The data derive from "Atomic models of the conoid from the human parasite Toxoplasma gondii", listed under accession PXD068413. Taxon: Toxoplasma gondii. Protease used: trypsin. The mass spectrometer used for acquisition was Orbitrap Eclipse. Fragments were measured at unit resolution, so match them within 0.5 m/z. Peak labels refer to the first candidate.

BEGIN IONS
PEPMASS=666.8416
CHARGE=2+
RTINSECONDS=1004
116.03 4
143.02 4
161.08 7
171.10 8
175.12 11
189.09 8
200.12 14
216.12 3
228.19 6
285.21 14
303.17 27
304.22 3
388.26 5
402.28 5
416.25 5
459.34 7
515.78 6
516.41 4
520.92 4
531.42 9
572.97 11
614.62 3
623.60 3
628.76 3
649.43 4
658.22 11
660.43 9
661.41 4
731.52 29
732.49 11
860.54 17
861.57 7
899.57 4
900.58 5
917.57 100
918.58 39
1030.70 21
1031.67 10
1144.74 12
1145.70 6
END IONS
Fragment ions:
* 175.12 = y1 +R
* 402.28 = y3 +VK
* 531.42 = y4 +E
* 660.43 = y5 +E
* 731.52 = y6 +A
* 860.54 = y7 +E
* 917.57 = y8 +G
* 459.34 = y8^2
* 1144.74 = y10 +NL
* 572.97 = y10^2
* 623.60 = y11^2 +T
* 189.09 = b2 +ST
* 416.25 = b4 +NL
* 899.57 = y8-H2O
* 900.58 = y8-NH3
* 171.10 = b2-H2O
* 161.08 = a2
* 388.26 = a4
* 285.21 = b3-H2O or y2-H2O
* 303.17 = b3 or y2
* 1030.70 = y9 or b10
* 658.22 = parent-H2O^2
* 661.41 = y5 13C
* 732.49 = y6 13C
* 861.57 = y7 13C
* 918.58 = y8 13C
* 1145.70 = y10 13C
Likeliest peptide: STNLGEAEEVKR
Estimated confidence: 0.99
Mods: none | Formula: C54H93N17O22 | Share of listed intensity explained: 85% | Bonds covered: 9 of 11 | From protein: G protein gamma domain-containing protein (TGME49_252880, S8FDT0) | Location: 1346-1357 | Protein's organism: Toxoplasma gondii | Observed mass: 1331.669 Da | Stretches of unproven order: N3-L4, V10-K11